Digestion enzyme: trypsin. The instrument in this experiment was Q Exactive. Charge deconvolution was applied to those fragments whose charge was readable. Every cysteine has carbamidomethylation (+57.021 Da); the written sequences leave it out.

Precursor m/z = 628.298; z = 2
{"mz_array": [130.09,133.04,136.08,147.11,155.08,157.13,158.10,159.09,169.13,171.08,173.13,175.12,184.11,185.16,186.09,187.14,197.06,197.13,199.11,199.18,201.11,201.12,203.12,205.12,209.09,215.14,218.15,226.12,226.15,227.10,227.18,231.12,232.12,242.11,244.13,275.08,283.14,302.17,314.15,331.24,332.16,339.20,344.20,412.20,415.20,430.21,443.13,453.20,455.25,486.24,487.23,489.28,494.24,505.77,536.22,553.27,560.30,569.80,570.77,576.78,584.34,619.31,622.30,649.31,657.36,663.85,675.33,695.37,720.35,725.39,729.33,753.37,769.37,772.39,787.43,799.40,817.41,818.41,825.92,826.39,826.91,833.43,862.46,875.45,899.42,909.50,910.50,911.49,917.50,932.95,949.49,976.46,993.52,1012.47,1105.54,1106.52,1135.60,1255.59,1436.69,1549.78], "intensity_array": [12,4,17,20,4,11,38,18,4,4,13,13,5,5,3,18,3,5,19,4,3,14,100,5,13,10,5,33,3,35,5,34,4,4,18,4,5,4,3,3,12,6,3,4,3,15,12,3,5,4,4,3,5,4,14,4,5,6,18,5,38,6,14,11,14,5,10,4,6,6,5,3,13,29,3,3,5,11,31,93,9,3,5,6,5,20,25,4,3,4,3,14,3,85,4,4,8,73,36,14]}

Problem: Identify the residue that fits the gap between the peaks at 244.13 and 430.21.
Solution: Gap: 186.08 | Match: tryptophan (W) | Residue mass: 186.08

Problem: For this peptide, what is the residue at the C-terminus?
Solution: That is arginine (R).

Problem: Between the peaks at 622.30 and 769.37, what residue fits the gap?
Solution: The gap amounts to 147.07; the matching residue is phenylalanine (F) at residue mass 147.07.

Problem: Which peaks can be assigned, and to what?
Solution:
* 175.12 = y1 +R
* 494.24 = y4 +MTS
* 622.30 = y5 +Q
* 769.37 = y6 +F
* 826.39 = y7 +G
* 1012.47 = y8 +W
* 244.13 = b2 +DK
* 430.21 = b3 +W
* 487.23 = b4 +G
* 226.12 = b2-18
* 227.10 = b2-17
* 412.20 = b3-18
* 1255.59 = precursor
* 159.09 = immonium W

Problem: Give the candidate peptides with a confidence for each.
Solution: DKWGFQMTSR (confidence 99%)

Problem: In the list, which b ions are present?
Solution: b2, b3 and b4.